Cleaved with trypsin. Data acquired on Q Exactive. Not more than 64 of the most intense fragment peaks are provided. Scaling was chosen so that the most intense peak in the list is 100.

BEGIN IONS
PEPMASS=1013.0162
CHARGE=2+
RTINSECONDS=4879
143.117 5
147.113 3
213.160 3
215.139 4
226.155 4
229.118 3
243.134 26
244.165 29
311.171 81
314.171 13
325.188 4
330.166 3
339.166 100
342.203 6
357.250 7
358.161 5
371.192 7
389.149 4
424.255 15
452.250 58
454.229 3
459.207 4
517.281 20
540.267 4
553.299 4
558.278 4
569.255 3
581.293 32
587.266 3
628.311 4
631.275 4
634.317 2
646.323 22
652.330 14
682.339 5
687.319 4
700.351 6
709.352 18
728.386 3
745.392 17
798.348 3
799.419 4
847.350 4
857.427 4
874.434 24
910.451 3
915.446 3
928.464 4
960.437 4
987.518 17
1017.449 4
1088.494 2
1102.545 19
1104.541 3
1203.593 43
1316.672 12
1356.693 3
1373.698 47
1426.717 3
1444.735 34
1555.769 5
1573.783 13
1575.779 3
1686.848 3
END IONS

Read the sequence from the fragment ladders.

Charge 2+ and m/z 1013.0162 put the neutral mass of the precursor at 2024.018 Da.

y series from the C-terminal end, starting value H2O + H+ (19.018):
y1 147.113: +128.095 = K
y2 244.165: +97.052 = P
y3 357.250: +113.085 = L/I
y4 517.281: +160.031 = C(+57.02)
y5 646.323: +129.042 = E
y6 745.392: +99.069 = V
y7 874.434: +129.042 = E
y8 987.518: +113.084 = L/I
y9 1102.545: +115.027 = D
y10 1203.593: +101.048 = T
y11 1316.672: +113.079 = L/I
y12 1373.698: +57.026 = G
y13 1444.735: +71.037 = A
y14 1573.783: +129.048 = E
y15 1686.848: +113.065 = L/I
Last y ion to MH+: 338.18 = a stretch of undetermined residues

b ions: N-terminus first, starting mass one proton (1.007):
b? 339.166: +338.159 = a stretch of undetermined residues
b? 452.250: +113.084 = L/I
b? 581.293: +129.043 = E
b? 652.330: +71.037 = A
b? 709.352: +57.022 = G

These singly charged ions give only part of the sequence: [gap 338.159]LEAGLTDLEVEC(cam)LPK. Leu and Ile weigh the same, so both are written L.

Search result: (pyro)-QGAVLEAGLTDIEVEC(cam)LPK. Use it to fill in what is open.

The gap of 338.159 is (pyro)-QGAV, calculated 338.159.
Whole peptide: calculated 2024.014 Da, measured 2024.018.

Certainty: 99%
What each peak is: [(147.11, "y1"), (244.17, "y2"), (357.25, "y3"), (517.28, "y4"), (646.32, "y5"), (745.39, "y6"), (874.43, "y7"), (987.52, "y8"), (1102.55, "y9"), (1203.59, "y10"), (1316.67, "y11"), (1373.70, "y12"), (1444.74, "y13"), (1573.78, "y14"), (1686.85, "y15"), (339.17, "b4"), (452.25, "b5"), (581.29, "b6"), (652.33, "b7"), (709.35, "b8"), (226.16, "y2-H2O"), (628.31, "y5-H2O"), (1426.72, "y13-H2O"), (1555.77, "y14-H2O"), (634.32, "b7-H2O"), (311.17, "a4"), (424.26, "a5"), (553.30, "a6"), (213.16, "internal VL"), (215.14, "internal LT"), (229.12, "internal DI"), (243.13, "internal LE"), (314.17, "internal LEA"), (330.17, "internal LTD"), (342.20, "internal VLE"), (358.16, "internal DIE"), (371.19, "internal LEAG"), (389.15, "internal VEC(cam)"), (459.21, "internal TDIE")]